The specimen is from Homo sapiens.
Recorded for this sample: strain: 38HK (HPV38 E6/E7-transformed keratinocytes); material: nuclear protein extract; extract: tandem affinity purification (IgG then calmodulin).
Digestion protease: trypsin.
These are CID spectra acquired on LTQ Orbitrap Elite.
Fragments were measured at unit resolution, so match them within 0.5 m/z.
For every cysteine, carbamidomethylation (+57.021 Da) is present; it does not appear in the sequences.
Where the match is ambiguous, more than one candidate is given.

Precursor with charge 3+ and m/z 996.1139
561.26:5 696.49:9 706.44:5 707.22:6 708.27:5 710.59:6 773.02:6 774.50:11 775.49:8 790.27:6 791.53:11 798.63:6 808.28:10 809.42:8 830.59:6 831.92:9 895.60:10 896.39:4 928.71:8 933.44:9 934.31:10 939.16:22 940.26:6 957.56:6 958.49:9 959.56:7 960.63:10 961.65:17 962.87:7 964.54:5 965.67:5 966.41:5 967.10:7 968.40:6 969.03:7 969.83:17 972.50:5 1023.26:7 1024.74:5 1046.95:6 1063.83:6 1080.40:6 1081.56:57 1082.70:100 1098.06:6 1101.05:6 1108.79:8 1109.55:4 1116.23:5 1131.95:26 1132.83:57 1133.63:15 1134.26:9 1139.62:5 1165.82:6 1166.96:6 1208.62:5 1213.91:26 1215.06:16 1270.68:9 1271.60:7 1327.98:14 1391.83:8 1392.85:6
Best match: ATCNNYTPQFQ(deam)LRPSYSSCFPQYR
Posterior probability: 60%
Close rivals: ATCNNYTPQ(deam)FQLRPSYSSCFPQYR (20%); ATCNNYTPQFQLRPSYSSCFPQ(deam)YR (10%)
Protein match: Keratinocyte proline-rich protein (KPRP, Q5T749); Residues: 199-222
Assigned peaks, assuming the first: y7 (957.56), y11++ (696.49), y12++ (774.50), y14++ (895.60), y15++ (969.03), y17++ (1081.56), y18++ (1131.95), y19++ (1213.91), y20++ (1270.68), y21++ (1327.98), b5 (561.26), b6-NH3 (707.22), b7-NH3 (808.28)